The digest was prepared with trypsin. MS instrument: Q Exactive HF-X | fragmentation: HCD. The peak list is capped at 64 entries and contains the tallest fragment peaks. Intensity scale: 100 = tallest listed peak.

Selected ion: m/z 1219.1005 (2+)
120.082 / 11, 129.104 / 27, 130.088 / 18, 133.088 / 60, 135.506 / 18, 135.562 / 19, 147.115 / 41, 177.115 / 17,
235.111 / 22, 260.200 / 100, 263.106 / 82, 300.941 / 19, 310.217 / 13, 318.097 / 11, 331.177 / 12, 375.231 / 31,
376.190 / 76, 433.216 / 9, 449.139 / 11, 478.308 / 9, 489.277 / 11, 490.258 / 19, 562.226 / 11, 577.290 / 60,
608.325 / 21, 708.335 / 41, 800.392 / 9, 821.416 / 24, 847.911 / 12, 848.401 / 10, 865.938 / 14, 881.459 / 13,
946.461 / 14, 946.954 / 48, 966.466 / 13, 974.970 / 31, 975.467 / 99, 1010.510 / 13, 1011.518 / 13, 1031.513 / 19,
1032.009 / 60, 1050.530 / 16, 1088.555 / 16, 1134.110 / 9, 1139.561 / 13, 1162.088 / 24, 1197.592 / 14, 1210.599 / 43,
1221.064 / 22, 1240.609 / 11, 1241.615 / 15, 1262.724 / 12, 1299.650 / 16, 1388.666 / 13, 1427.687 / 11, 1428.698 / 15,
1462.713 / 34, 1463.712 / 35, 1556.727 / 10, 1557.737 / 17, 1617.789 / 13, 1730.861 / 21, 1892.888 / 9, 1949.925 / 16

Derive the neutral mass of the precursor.
Computed: 2436.186 Da. Method: (m/z − 1.00728) × 2.

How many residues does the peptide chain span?
Number of residues: 21.

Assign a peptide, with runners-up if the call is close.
{"DFILGPTHEETFTQLMSDDIK": "99%"}

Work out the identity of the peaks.
147.115  y1+
260.200  y2+
375.231  y3+
490.258  y4+
577.290  y5+
708.335  y6+
821.416  y7+
1050.530  y9+
1197.592  y10+
1427.687  y12+
1556.727  y13+
946.461  y16++
974.970  y17++
1031.513  y18++
263.106  b2+
376.190  b3+
489.277  b4+
881.459  b8+
1010.510  b9+
1139.561  b10+
1240.609  b11+
129.104  y1-H2O+
130.088  y1-NH3+
966.466  y17-NH3++
800.392  b14-NH3++
235.111  a2+
1210.599  parent-NH3++
318.097  int(SDD)
449.139  int(MSDD)
120.082  F immonium
1011.518  b9+ M+1
1241.615  b11+ M+1
1428.698  y12+ M+1
1557.737  y13+ M+1

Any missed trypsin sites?
Zero.

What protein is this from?
Proline--tRNA ligase (proS, A0AB35G0Z0, Leuconostoc gelidum), residues 103 to 123; it is shared, with other genes numbering 1.